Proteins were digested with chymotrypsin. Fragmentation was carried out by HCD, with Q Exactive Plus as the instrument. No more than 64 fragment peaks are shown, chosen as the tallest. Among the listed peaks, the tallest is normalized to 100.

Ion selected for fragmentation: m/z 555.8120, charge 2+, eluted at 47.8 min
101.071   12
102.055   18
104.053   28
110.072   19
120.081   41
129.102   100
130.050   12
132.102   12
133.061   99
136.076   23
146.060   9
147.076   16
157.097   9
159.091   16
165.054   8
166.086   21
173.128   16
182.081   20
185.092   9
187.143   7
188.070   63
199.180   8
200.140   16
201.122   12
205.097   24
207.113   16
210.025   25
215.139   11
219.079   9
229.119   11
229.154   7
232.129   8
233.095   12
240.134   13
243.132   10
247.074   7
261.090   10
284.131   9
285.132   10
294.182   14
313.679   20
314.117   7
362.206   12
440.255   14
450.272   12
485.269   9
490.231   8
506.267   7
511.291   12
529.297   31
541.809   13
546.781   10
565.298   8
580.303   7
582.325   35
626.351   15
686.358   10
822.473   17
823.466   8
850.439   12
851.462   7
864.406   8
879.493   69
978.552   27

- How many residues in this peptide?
  11 residues in total.

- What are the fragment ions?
  133.061 -> y1 +N, 232.129 -> y2 +V, 485.269 -> y5 +PVG, 582.325 -> y6 +P, 529.297 -> b5, 626.351 -> b6 +P, 313.679 -> b6++, 362.206 -> b7++ +P, 822.473 -> b8 +V, 879.493 -> b9 +G, 440.255 -> b9++, 565.298 -> y6-NH3, 511.291 -> b5-H2O, 294.182 -> PPV internal, 450.272 -> PPVGV internal, 102.055 -> Imm-E

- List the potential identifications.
  KGETLPPVGVN
Reliability: 99%

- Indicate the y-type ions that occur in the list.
  y1, y2, y5 and y6.